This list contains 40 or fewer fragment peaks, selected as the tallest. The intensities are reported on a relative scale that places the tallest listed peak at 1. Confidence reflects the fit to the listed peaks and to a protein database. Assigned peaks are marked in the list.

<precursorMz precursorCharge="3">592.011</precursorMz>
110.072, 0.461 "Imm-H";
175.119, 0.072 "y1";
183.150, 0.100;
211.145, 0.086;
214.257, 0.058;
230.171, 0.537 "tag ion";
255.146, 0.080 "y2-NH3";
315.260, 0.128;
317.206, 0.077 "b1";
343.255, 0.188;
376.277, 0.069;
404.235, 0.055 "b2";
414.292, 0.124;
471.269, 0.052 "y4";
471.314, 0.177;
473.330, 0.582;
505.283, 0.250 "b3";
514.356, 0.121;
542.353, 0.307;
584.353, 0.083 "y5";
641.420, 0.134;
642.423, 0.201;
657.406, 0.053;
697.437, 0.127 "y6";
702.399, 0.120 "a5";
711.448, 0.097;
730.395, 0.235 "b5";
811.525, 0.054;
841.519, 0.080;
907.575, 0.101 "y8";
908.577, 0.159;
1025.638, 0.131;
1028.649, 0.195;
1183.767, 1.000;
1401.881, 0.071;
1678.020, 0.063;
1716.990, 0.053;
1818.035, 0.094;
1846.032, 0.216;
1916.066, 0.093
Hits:
- [+229.1629]-SSTPQHPLLLAQPR: very high, 99%
Modified residues: a TMT 6/10/11-plex tag on the N-terminus
Formula: C76[13C]4H133N22[15N]O22
Monoisotopic mass: 1773.0100 Da
Protein: Histone-lysine N-methyltransferase, H3 lysine-79 specific (DOT1L, Q8TEK3)
Location: 982-995
Order taken from the database: P4-Q5, P7-L8, A11-P13

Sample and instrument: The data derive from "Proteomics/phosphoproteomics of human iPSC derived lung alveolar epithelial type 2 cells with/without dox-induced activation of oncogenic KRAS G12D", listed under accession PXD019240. The sample originates from Homo sapiens. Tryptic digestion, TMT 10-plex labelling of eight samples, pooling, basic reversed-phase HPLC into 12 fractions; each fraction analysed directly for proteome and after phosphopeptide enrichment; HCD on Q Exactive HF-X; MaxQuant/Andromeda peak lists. Enzyme used for proteolysis: trypsin. Data acquired on Q Exactive HF-X. Fragments with a clear isotope pattern were recalculated as singly charged ions.